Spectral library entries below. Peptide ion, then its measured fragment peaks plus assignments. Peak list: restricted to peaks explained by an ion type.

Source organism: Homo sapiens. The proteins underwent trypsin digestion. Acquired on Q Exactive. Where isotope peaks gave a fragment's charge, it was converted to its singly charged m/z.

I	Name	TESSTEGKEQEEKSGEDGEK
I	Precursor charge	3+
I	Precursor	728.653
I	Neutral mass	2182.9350
# m/z	Intensität	Zuordnung
102.056	72	imm. E
129.102	393	y1-H2O
130.087	124	y1-NH3
147.113	159	y1
186.124	75	GK internal
203.103	1000	a2
213.087	83	b2-H2O
231.098	647	b2
300.120	65	b3-H2O
318.128	87	b3
333.178	473	y3
387.152	52	b4-H2O
448.204	66	y4
634.265	146	y6
721.296	340	y7
723.315	63	b13-H2O^2
775.358	198	y14^2
890.389	71	y16^2
933.922	68	y17^2
1107.474	53	y10
1218.510	68	y11-NH3
1953.853	741	y18
Certainty: 99%

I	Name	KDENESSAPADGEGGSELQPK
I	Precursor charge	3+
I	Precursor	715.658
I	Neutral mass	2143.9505
# m/z	Intensität	Zuordnung
101.071	242	imm. Q
102.056	236	imm. E
129.103	646	y1-H2O
130.087	89	y1-NH3
147.113	271	y1
226.119	114	b2-H2O
226.156	126	y2-H2O
244.093	128	ADG internal
244.130	105	b2
244.166	1000	y2
284.124	629	PAD internal
299.171	141	y5-NH3^2
341.147	141	PADG internal
355.199	107	y3-NH3
372.226	82	y3
373.173	97	b3
470.185	114	b4-NH3
485.308	103	y4
758.410	76	y7
815.422	440	y8
843.353	79	b8-H2O
861.359	511	b8
1001.481	78	y10
Certainty: 99%